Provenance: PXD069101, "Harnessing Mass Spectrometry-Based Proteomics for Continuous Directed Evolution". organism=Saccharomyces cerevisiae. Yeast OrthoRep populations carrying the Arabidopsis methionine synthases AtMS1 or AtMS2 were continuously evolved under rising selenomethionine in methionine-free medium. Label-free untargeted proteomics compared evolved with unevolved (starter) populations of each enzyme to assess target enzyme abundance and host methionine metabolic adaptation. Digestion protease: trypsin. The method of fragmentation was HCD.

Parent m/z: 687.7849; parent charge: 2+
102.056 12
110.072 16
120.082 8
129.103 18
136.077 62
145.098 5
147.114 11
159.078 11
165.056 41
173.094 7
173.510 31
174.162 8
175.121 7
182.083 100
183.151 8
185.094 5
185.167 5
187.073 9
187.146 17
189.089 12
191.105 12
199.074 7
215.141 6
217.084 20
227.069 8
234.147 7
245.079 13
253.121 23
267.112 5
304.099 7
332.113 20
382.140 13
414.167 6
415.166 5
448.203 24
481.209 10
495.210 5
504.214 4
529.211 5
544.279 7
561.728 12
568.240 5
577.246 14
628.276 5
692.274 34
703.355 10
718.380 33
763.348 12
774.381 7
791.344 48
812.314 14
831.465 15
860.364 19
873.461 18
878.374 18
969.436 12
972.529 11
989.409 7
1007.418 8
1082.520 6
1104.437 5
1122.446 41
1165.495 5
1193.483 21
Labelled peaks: y1 +Y at 182.083 | y2 +A at 253.121 | b3 +YFH at 448.203 | b4 +E at 577.246 | b5 +D at 692.274 | b6 +V at 791.344 | b7 +S at 878.374 | b8 +E at 1007.418 | b8++ at 504.214 | b9 +D at 1122.446 | b9++ at 561.728 | b10 +A at 1193.483 | b7-H2O at 860.364 | b8-H2O at 989.409 | b8-H2O++ at 495.210 | b9-H2O at 1104.437 | a6 at 763.348 | a10 at 1165.495 | int(DA-CO) at 159.078 | int(DA) at 187.073 | int(SE-CO) at 189.089 | int(SE-H2O) at 199.074 | int(SE) at 217.084 | int(ED-H2O) at 227.069 | int(ED) at 245.079 | int(HE) at 267.112 | int(SED) at 332.113 | int(HED) at 382.140 | int(HEDV) at 481.209 | int(FHED) at 529.211 | immonium E at 102.056 | immonium H at 110.072 | immonium F at 120.082 | immonium Y at 136.077
Interpretation: YFHEDVSEDAY, almost certain, 99%
Formula: C62H79N13O23
Monoisotopic mass: 1373.5412 Da
Precursor error: +10.2 ppm
Explained intensity: 65%
Order not shown by the fragments: Y1-H3